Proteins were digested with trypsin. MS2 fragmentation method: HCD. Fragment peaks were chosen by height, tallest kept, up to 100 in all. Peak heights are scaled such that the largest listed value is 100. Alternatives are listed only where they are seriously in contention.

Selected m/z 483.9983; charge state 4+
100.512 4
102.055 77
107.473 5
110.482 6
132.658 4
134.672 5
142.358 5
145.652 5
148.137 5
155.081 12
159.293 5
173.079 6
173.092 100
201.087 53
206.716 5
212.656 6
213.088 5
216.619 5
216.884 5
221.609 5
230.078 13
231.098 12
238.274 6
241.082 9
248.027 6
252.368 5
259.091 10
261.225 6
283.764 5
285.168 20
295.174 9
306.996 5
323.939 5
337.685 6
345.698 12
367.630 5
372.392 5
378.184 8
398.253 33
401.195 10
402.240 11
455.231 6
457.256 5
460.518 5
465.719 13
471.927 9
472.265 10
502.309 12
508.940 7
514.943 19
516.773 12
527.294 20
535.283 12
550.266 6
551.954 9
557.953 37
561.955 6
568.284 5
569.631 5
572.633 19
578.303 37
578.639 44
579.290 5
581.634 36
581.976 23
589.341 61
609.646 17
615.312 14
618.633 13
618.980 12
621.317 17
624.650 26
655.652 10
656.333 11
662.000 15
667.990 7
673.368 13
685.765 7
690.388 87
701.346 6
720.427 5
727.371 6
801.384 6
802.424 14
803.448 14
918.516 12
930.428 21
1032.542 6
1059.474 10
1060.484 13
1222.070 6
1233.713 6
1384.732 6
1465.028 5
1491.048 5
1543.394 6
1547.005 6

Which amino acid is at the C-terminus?
The residue is lysine (K).

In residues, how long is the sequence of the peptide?
It has 17 residues.

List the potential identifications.
AEETQRSVNDLTSQRAK
Conf.: confident, 99%
Could also be: none close

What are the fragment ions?
173.09 (a2), 690.39 (y6), 102.06 (Imm-E), 589.34 (y5), 201.09 (b2), 578.64 (y15+++ 13C), 578.30 (y15+++), 621.32 (y16+++), 802.42 (y14++), 673.37 (y6-NH3), 345.70 (y6++), 516.77 (y9++), 502.31 (y4), 535.28 (y14+++), 402.24 (y7++), 295.17 (y5++), 1032.54 (y9)

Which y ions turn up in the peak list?
y4, y5, y6, y7, y9, y14, y15 and y16.

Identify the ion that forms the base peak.
Ion a2 is the peak at m/z 173.092: the first 2 residues (AE), charge 1+, minus CO.

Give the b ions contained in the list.
b2.

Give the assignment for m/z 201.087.
The ion at m/z 201.087 is b2, corresponding to the first 2 residues (AE), charge 1+.